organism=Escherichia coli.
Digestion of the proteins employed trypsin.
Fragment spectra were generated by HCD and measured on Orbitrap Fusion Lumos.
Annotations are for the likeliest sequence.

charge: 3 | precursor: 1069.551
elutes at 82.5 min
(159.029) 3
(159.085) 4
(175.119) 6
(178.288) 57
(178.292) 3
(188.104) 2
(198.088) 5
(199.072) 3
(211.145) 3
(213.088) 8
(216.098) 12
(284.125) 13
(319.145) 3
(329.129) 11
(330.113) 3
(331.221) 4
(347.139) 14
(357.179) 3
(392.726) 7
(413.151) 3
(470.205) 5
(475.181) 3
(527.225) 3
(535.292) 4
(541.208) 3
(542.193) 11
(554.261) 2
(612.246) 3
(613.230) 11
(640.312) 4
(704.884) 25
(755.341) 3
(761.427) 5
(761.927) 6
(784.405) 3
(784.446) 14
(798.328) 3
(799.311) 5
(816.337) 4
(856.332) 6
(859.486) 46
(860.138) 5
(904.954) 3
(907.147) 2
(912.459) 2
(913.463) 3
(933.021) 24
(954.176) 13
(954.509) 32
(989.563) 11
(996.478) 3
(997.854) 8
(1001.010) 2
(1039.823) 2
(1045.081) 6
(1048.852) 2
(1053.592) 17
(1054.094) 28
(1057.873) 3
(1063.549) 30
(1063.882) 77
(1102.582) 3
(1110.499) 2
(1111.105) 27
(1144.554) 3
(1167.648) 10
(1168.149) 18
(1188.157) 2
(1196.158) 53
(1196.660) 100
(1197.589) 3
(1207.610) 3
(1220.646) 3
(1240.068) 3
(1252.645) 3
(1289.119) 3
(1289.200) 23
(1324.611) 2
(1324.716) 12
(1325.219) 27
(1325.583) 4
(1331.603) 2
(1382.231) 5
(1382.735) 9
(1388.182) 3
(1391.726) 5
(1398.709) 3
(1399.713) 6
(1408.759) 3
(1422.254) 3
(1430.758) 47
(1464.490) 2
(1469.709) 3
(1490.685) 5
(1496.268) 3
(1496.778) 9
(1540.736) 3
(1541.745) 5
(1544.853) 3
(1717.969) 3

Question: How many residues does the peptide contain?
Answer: 28 residues.

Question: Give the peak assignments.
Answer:
175.119  y1
188.104  a2
198.088  b2-H2O
199.072  b2-NH3
211.145  internal LP
213.088  internal PD
216.098  b2
284.125  internal PDA
319.145  a3
329.129  b3-H2O
330.113  b3-NH3
331.221  y2
347.139  b3
357.179  internal IDQ
392.726  y6(2+)
470.205  internal PDAW
527.225  internal PDAWG
535.292  y9(2+)
541.208  b5-H2O
542.193  b5-NH3
612.246  b6-H2O
613.230  b6-NH3
640.312  internal PDAWGI
704.884  y12(2+)
761.427  y13(2+)
761.927  y13(2+)+i
784.446  y6
798.328  b7-H2O
799.311  b7-NH3
816.337  b7
856.332  b8-NH3
859.486  y15(2+)
933.021  y16(2+)
954.176  y25(3+)
954.509  y25(3+)+i
989.563  y17(2+)
997.854  y26(3+)
1045.081  y18-NH3(2+)
1053.592  y18(2+)
1054.094  y18(2+)+i
1063.549  precursor-H2O(3+)
1063.882  precursor-NH3(3+)
1111.105  y19(2+)
1167.648  y20(2+)
1168.149  y20(2+)+i
1196.158  y21(2+)
1196.660  y21(2+)+i
1289.200  y22(2+)
1324.611  b12-H2O
1324.716  y23(2+)
1325.219  y23(2+)+i
1325.583  b12-NH3
1382.231  y24(2+)
1382.735  y24(2+)+i
1391.726  y12-NH3
1408.759  y12
1422.254  y25-NH3(2+)
1430.758  y25(2+)
1496.268  y26(2+)
1496.778  y26(2+)+i
1717.969  y15

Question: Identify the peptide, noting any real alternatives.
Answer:
1. QSMPDAWGIDQLFPVLPLEGLDQVPERR (very high)